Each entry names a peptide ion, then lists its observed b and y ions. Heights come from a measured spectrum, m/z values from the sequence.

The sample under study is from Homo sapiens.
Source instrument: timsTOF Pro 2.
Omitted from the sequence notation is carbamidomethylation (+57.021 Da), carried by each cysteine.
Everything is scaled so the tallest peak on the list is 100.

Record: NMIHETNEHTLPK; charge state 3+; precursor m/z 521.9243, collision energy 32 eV
(244.166 80%) "y2"
(246.091 49%) "b2"
(298.182 79%) "y5(2+)"
(357.250 74%) "y3"
(359.175 78%) "b3"
(362.703 62%) "y6(2+)"
(458.297 58%) "y4"
(485.208 58%) "b8(2+)"
(496.234 46%) "b4"
(553.738 13%) "b9(2+)"
(595.356 39%) "y5"
(603.299 79%) "y10(2+)"
(838.442 25%) "y7"
(840.367 31%) "b7"
(939.489 28%) "y8"
(969.409 100%) "b8"
(1068.532 44%) "y9"

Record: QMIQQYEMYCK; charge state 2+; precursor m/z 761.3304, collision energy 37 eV
(260.106 61%) "b2"
(307.143 88%) "y2"
(373.190 42%) "b3"
(470.207 68%) "y3"
(601.247 100%) "y4"
(629.308 92%) "b5"
(730.290 34%) "y5"
(792.371 25%) "b6"
(893.353 48%) "y6"
(921.413 35%) "b7"
(1021.412 56%) "y7"
(1149.470 45%) "y8"
(1262.554 44%) "y9"

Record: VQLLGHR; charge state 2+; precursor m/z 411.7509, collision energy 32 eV
(312.178 66%) "y2"
(341.218 100%) "b3"
(482.283 59%) "y4"
(595.367 24%) "y5"
(723.426 9%) "y6"

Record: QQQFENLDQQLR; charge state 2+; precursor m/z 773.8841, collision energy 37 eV
(257.124 25%) "b2"
(288.203 43%) "y2"
(385.183 72%) "b3"
(416.262 57%) "y3"
(544.320 49%) "y4"
(659.347 59%) "y5"
(661.294 23%) "b5"
(772.431 44%) "y6"
(775.337 26%) "b6"
(886.474 100%) "y7"
(888.421 17%) "b7"
(1015.517 70%) "y8"
(1131.506 11%) "b9"
(1162.585 18%) "y9"
(1290.644 28%) "y10"

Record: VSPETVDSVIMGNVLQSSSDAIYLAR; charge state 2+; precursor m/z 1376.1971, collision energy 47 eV
(359.240 100%) "y3"
(522.303 58%) "y4"
(613.319 40%) "b6"
(635.388 71%) "y5"
(706.425 21%) "y6"
(815.378 21%) "b8"
(995.516 9%) "y9"
(1027.531 56%) "b10"
(1082.548 14%) "y10"
(1158.571 19%) "b11"
(1210.606 38%) "y11"
(1323.690 21%) "y12"
(1428.704 27%) "b14"

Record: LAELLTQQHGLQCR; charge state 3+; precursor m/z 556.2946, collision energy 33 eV
(314.171 36%) "b3"
(427.255 53%) "b4"
(463.208 34%) "y3"
(564.272 95%) "y9(2+)"
(620.814 67%) "y10(2+)"
(633.314 61%) "y5"
(641.387 31%) "b6"
(677.356 47%) "y11(2+)"
(770.373 100%) "y6"
(777.396 49%) "y13(2+)"
(898.431 41%) "y7"
(1026.490 47%) "y8"
(1127.537 40%) "y9"

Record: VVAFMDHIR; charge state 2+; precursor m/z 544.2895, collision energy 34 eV
(199.144 100%) "b2"
(425.262 63%) "y3"
(540.289 43%) "y4"
(671.329 67%) "y5"
(818.398 7%) "y6"
(889.435 32%) "y7"
(988.503 36%) "y8"

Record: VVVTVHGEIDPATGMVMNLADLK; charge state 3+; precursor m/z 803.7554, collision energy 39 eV
(375.224 30%) "y3"
(559.345 44%) "y5"
(635.388 46%) "b6"
(659.854 88%) "b13(2+)"
(804.428 100%) "y7"
(821.452 88%) "b8"
(903.497 28%) "y8"
(934.536 85%) "b9"
(1049.563 41%) "b10"
(1091.559 72%) "y10"
(1192.606 43%) "y11"
(1217.652 31%) "b12"
(1318.700 14%) "b13"
(1360.696 30%) "y13"
(1375.722 64%) "b14"

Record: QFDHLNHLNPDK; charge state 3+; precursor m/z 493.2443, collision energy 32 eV
(321.156 83%) "b5(2+)"
(359.193 92%) "y3"
(473.235 100%) "y4"
(560.270 50%) "b9(2+)"
(586.320 42%) "y5"
(601.799 91%) "y10(2+)"
(755.347 30%) "b6"
(837.421 51%) "y7"
(892.406 35%) "b7"
(950.505 14%) "y8"

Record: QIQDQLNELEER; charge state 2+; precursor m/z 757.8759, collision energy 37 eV
(242.150 36%) "b2"
(304.162 47%) "y2"
(370.208 38%) "b3"
(433.204 36%) "y3"
(485.235 27%) "b4"
(546.288 24%) "y4"
(613.294 44%) "b5"
(675.331 28%) "y5"
(726.378 12%) "b6"
(789.374 29%) "y6"
(840.421 37%) "b7"
(902.458 50%) "y7"
(969.464 35%) "b8"
(1030.516 100%) "y8"
(1145.543 22%) "y9"
(1273.602 14%) "y10"

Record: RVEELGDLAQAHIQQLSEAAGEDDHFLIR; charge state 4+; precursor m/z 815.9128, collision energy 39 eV
(256.177 37%) "b2"
(343.211 43%) "y5(2+)"
(385.219 35%) "b3"
(400.201 36%) "b7(2+)"
(400.724 45%) "y6(2+)"
(401.287 46%) "y3"
(456.743 77%) "b8(2+)"
(492.261 33%) "b9(2+)"
(514.262 12%) "b4"
(522.759 50%) "y8(2+)"
(548.355 55%) "y4"
(551.270 55%) "y9(2+)"
(556.291 31%) "b10(2+)"
(586.788 90%) "y10(2+)"
(622.307 77%) "y11(2+)"
(627.346 36%) "b5"
(660.339 22%) "b12(2+)"
(684.367 15%) "b6"
(685.414 33%) "y5"
(716.881 53%) "b13(2+)"
(730.344 25%) "y13(2+)"
(780.910 84%) "b14(2+)"
(799.394 100%) "b7"
(800.441 27%) "y6"
(844.939 23%) "b15(2+)"
(901.481 40%) "b16(2+)"
(912.479 33%) "b8"
(914.945 37%) "y16(2+)"
(915.468 21%) "y7"
(944.997 40%) "b17(2+)"
(971.487 33%) "y17(2+)"
(983.516 60%) "b9"
(1009.519 40%) "b18(2+)"
(1040.016 19%) "y18(2+)"
(1044.511 18%) "y8"
(1045.037 21%) "b19(2+)"
(1075.535 31%) "y19(2+)"
(1080.556 11%) "b20(2+)"
(1101.532 14%) "y9"
(1109.067 37%) "b21(2+)"
(1111.574 20%) "b10"
(1139.564 43%) "y20(2+)"
(1172.569 19%) "y10"
(1173.588 34%) "b22(2+)"
(1175.083 17%) "y21(2+)"
(1182.611 28%) "b11"
(1231.101 20%) "b23(2+)"
(1243.607 30%) "y11"
(1288.615 35%) "b24(2+)"
(1289.138 29%) "y23(2+)"
(1372.649 23%) "y12"
(1432.754 33%) "b13"
(1459.681 31%) "y13"